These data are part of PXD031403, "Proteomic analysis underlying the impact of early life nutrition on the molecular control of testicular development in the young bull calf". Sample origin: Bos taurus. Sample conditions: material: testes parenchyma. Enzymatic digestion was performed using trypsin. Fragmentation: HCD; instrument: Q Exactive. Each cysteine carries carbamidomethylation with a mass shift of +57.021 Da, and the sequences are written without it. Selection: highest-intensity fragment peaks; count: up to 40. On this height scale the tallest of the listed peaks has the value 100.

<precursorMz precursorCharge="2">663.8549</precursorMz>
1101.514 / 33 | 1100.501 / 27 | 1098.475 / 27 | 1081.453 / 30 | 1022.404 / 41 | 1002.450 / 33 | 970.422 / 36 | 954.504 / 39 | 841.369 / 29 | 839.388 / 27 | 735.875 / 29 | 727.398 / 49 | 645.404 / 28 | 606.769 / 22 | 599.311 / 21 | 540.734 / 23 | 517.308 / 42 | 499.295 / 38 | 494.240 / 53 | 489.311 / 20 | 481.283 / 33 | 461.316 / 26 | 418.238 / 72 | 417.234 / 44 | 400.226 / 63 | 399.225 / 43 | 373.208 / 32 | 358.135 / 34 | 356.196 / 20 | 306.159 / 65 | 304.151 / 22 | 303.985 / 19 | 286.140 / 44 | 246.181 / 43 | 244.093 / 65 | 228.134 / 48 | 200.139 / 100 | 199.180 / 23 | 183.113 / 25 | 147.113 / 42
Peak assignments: {"y1": 147.113, "y3": 373.208, "b5": 599.311, "b8": 954.504}
Candidate: RLDVDLQNPEK
Match confidence: 0.40
Measured neutral mass: 1325.695 Da